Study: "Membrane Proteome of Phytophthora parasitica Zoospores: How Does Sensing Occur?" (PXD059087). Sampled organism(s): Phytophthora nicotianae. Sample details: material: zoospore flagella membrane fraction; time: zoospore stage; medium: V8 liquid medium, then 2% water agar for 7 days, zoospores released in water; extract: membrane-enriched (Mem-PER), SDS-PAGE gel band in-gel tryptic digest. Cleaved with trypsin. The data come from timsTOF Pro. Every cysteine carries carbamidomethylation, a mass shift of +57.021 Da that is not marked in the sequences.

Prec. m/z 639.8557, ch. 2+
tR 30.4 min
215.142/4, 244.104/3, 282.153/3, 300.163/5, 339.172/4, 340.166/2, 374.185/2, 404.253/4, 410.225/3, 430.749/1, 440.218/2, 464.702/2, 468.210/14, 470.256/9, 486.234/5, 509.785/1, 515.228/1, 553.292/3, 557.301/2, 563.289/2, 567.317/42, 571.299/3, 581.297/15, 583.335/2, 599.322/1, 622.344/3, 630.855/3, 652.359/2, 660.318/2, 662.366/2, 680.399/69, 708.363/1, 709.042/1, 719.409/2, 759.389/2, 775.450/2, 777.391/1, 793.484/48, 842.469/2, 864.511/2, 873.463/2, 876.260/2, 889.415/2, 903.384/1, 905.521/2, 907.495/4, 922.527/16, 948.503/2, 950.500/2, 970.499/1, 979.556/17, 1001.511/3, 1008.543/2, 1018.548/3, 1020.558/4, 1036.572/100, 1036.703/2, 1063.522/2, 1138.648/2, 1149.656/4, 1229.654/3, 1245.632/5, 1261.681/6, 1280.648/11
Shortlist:
- EIGGEILYSGLK - almost certain
Molecular formula: C58H95N13O19; Error: +7.9 ppm; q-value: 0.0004; Observed mass: 1277.697 Da; Residues the ladder does not order: S9-K12
Peak labels: 404.253: y4; 567.317: y5; 680.399: y6; 793.484: y7; 922.527: y8; 979.556: y9; 1036.572: y10; 1149.656: y11; 509.785: y10-H2O(2+); 339.172: b4-H2O; 468.210: b5-H2O; 581.297: b6-H2O; 215.142: a2; 630.855: parent-H2O(2+)